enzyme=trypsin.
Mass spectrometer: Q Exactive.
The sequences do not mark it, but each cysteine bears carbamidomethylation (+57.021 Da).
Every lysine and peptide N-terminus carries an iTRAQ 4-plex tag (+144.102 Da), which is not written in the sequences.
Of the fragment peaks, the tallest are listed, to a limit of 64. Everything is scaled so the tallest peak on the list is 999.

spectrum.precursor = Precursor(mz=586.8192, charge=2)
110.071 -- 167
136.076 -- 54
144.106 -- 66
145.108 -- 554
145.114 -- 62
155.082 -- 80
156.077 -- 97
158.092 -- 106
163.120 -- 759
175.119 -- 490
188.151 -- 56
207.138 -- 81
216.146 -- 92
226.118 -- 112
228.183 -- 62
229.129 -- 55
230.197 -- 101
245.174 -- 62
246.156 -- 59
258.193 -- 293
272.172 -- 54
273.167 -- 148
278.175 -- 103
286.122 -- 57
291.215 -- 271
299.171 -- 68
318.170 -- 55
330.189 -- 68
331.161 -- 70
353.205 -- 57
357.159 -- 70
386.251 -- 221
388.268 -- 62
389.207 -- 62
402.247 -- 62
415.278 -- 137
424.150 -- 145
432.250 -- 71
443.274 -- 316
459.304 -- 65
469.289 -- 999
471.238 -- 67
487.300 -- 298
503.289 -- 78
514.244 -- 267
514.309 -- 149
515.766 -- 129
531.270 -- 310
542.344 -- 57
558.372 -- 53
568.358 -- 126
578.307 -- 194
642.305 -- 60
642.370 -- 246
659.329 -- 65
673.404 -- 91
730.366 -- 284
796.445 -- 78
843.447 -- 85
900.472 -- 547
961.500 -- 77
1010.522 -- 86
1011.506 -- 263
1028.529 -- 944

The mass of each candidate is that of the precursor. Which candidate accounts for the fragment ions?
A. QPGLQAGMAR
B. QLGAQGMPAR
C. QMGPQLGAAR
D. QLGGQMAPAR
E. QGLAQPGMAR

Answer: E

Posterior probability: 0.99
Fragment matches:
whole tag	145.108
y1-NH3	158.092
y1	175.119
y2-NH3	229.129
a1	245.174
y2	246.156
b1	273.167
internal PGM	286.122
b2	330.189
internal PGMA	357.159
a3	415.278
b3	443.274
y5-NH3	514.244
b4	514.309
y5	531.270
prec-NH3^2	578.307
y6-NH3	642.305
b5	642.370
y6	659.329
y7	730.366
b7	796.445
y8	843.447
y9	900.472